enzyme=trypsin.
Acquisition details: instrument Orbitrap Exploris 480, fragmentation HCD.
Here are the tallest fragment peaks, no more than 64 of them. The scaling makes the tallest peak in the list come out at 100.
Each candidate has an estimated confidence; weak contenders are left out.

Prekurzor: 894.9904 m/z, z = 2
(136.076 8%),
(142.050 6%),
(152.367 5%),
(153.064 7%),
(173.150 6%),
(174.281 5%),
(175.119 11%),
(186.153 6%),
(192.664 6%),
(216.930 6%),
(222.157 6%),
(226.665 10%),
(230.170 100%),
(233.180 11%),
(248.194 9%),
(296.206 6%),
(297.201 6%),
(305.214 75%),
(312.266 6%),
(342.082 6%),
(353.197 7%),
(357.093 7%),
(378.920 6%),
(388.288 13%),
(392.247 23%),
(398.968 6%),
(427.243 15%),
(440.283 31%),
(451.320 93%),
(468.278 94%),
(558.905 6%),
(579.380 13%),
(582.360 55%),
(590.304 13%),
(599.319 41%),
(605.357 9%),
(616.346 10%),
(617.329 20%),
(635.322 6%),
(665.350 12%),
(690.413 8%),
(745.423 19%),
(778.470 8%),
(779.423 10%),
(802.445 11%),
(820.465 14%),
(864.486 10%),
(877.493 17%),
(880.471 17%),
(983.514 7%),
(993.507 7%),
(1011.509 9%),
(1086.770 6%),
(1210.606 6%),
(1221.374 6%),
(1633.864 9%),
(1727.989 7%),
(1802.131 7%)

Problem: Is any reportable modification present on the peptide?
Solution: Yes. Modification(s): a TMTpro tag on the N-terminus and a TMTpro tag on K11.

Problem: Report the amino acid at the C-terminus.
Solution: K (lysine).

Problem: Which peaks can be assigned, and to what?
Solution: 451.320 -> y_1 +K(+304.21); 579.380 -> y_2 +Q; 778.470 -> y_4 +AQ; 392.247 -> b_1 +(+304.21)-S; 605.357 -> b_3 +VN; 779.423 -> b_5 +SS; 880.471 -> b_6 +T; 1011.509 -> b_7 +M; 1210.606 -> b_9 +AQ; 690.413 -> y_3-17; 993.507 -> b_7-18; 983.514 -> a_7; 305.214 -> intact tag

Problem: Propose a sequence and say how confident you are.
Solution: (+304.21)-SVNSSTMAQQK(+304.21) (0.99)